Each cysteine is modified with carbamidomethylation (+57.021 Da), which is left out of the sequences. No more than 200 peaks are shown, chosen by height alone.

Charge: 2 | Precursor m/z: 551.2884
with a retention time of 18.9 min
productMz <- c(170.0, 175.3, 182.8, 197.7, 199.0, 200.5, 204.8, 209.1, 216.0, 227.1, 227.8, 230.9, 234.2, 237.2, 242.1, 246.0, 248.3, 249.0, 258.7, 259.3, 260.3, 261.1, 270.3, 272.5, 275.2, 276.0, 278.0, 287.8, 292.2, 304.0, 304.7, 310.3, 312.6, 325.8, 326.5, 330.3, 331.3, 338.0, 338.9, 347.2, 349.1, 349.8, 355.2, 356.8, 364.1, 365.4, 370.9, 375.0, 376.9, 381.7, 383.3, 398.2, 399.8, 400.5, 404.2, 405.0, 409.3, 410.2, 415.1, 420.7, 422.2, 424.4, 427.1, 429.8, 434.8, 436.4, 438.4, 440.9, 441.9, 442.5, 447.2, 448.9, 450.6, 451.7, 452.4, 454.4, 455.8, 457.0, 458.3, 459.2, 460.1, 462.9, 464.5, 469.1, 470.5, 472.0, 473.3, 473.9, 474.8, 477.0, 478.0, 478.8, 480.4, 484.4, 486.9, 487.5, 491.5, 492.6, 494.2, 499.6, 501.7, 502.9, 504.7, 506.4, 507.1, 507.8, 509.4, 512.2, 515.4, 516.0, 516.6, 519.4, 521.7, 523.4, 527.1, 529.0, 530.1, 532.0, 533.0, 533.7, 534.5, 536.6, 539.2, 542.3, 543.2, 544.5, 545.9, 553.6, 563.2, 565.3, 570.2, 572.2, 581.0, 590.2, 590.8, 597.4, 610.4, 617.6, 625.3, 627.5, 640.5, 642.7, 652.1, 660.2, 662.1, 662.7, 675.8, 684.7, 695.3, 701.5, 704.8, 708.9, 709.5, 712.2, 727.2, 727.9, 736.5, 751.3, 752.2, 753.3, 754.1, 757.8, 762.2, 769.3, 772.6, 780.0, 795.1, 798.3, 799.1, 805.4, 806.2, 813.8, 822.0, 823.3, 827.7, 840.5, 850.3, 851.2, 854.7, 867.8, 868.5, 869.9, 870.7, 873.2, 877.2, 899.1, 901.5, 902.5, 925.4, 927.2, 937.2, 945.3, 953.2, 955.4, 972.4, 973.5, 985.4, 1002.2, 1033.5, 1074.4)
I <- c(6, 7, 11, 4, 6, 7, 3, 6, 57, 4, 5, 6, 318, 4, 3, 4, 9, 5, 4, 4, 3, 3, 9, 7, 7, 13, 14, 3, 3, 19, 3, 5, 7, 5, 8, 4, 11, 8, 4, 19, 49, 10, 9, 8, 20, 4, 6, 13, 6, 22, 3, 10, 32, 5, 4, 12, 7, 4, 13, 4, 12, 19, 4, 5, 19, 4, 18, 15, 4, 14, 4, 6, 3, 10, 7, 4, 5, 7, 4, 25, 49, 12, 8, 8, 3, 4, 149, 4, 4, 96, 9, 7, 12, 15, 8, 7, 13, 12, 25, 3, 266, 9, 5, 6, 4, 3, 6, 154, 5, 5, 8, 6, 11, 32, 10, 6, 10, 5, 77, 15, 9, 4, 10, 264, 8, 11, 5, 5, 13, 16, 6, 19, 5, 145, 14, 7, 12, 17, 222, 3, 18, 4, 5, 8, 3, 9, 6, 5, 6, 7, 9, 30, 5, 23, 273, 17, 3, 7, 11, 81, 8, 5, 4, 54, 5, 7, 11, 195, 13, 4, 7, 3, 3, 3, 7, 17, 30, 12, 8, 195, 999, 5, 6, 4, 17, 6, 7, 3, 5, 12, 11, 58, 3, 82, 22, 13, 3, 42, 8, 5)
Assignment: VGFAHLQDSK
Assignment confidence: 0.99
Mods: none | Precursor error: +0.7 ppm | Explained intensity: 67% | Source protein: Lysine--tRNA ligase (lysS, A0A2T5IPC8) | Residues: 80-89 | Neutral mass: 1100.562 Da | Order not shown by the fragments: none
Interpreted peaks:
| m/z | ion |
|---|---|
| 216.0 | y2-H2O |
| 234.2 | y2 |
| 349.1 | y3 |
| 364.1 | y6²⁺ |
| 399.8 | y7²⁺ |
| 459.2 | y4-H2O |
| 460.1 | y4-NH3 |
| 473.3 | y8²⁺ |
| 477.0 | y4 |
| 478.0 | y4 M+1 |
| 494.2 | b5-H2O |
| 501.7 | y9²⁺ |
| 512.2 | b5 |
| 542.3 | precursor-H2O²⁺ |
| 590.2 | y5 |
| 625.3 | b6 |
| 727.2 | y6 |
| 753.3 | b7 |
| 798.3 | y7 |
| 850.3 | b8-H2O |
| 851.2 | b8-H2O M+1 |
| 868.5 | b8 |
| 945.3 | y8 |
| 955.4 | b9 |

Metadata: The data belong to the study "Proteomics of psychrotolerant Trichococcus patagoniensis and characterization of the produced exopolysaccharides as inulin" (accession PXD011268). Sample source (organism): Trichococcus patagoniensis. Recorded for this sample: strain: DSM 18806T; material: cells; treatment: growth at 30 °C; extract: French press lysate, in-gel tryptic digest; fraction: gel slice b. The digestion used trypsin. The spectra come from LTQ Orbitrap, and fragmentation was by CID. Fragment m/z values are accurate only to about 0.5.